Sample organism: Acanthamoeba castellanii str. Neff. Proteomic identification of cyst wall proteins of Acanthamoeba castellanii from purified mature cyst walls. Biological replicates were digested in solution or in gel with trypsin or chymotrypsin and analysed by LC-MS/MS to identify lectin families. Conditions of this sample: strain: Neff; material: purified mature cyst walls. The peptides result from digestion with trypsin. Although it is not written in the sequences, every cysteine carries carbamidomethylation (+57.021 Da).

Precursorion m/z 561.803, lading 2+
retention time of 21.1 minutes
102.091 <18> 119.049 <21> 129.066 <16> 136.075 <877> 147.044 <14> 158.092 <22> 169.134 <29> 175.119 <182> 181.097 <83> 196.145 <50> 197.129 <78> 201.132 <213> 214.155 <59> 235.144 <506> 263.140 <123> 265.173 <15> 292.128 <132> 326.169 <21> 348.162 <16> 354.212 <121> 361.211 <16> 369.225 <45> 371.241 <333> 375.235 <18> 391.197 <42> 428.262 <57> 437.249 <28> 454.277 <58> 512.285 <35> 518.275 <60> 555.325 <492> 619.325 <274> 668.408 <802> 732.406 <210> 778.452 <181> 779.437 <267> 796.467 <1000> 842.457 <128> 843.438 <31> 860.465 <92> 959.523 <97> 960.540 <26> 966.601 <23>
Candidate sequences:
- VYQITM[Oxidation]PVR: 98%
Modified residues: oxidation on M6
Chemical formula: C50H83N13O14S
Intensity explained: 81%
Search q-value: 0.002
Residues whose order the peaks leave open: V1-Y2, P7-V8
Identified fragments:
immonium Y	136.075
y1-NH3	158.092
PV-CO internal	169.134
y1	175.119
PV internal	197.129
a2	235.144
b2	263.140
YQ internal	292.128
y3-NH3	354.212
y3	371.241
b3	391.197
y4-CH4SO	454.277
y4	518.275
y5-CH4SO	555.325
y5	619.325
y6-CH4SO	668.408
y6	732.406
y7-CH4SO	796.467
y7-H2O	842.457
y7-NH3	843.438
y7	860.465